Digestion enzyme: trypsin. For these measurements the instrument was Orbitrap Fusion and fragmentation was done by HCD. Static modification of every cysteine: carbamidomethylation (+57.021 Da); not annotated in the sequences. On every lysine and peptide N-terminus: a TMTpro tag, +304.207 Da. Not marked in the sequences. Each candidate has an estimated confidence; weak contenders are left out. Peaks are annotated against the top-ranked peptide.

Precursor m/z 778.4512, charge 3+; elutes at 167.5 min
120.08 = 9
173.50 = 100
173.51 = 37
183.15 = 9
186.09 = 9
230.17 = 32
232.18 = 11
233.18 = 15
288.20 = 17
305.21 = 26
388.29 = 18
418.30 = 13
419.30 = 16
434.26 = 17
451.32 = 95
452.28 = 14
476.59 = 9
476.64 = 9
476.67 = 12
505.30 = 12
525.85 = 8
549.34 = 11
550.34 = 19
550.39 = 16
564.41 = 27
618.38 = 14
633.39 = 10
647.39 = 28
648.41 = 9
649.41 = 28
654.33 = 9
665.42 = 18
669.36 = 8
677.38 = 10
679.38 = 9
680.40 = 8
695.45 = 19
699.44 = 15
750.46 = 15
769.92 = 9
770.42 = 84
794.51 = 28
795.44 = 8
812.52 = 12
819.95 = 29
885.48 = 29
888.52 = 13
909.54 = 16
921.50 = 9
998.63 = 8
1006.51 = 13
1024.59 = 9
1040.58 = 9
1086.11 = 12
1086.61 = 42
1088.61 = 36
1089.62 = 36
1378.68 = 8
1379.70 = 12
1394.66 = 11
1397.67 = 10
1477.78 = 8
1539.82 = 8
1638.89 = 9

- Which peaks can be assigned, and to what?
  451.32 [y1+ +K], 564.41 [y2+ +I], 695.45 [y3+ +M], 794.51 [y4+ +V], 909.54 [y5+ +D], 1040.58 [y6+ +M], 434.26 [b1+ +E], 505.30 [b2+ +A], 618.38 [b3+ +L], 525.85 [b4++ +K], 647.39 [b6++ +NE], 770.42 [b8++ +MD], 1638.89 [b9+ +V], 819.95 [b9++], 885.48 [b10++ +M], 305.21 [intact tag]

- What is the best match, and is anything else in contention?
  EALKNEMDVMIK (0.99)

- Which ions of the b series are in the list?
  b1, b2, b3, b4, b6, b8, b9 and b10.

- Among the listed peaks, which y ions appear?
  y1, y2, y3, y4, y5 and y6.